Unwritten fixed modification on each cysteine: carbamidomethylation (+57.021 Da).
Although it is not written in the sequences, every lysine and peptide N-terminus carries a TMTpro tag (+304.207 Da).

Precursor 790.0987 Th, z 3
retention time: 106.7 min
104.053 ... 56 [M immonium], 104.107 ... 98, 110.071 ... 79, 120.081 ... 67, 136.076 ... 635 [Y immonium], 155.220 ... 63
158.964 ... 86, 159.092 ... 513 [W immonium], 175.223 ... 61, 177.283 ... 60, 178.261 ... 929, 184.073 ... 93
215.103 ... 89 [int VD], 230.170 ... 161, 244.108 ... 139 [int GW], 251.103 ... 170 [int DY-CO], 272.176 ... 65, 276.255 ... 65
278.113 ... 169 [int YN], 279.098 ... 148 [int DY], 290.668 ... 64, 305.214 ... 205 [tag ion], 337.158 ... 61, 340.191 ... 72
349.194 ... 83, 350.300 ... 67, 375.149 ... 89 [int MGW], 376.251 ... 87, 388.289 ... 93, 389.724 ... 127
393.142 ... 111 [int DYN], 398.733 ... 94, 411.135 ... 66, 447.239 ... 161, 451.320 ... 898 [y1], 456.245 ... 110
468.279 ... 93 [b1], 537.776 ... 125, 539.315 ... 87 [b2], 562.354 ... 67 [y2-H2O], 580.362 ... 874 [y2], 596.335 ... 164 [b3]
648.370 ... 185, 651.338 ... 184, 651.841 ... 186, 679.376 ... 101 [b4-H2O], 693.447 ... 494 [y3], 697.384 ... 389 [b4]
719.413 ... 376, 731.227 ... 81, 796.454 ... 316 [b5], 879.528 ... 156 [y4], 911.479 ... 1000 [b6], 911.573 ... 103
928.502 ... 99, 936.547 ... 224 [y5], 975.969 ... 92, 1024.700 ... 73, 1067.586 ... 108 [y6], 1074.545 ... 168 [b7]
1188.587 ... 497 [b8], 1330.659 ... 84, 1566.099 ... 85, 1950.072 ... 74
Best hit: YAGTVDYNIMGWLEK
Conf.: 0.90
Precursor mass error: +13.2 ppm
Bond coverage: 14 of 14
Taxon: Mus musculus
Specificity: one end was not made by the enzyme

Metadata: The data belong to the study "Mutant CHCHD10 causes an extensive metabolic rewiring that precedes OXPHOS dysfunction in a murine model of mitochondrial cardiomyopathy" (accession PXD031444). The sample derives from Mus musculus. Sample conditions: material: heart. Protease used: trypsin. Data were collected with HCD fragmentation on Orbitrap Fusion Lumos.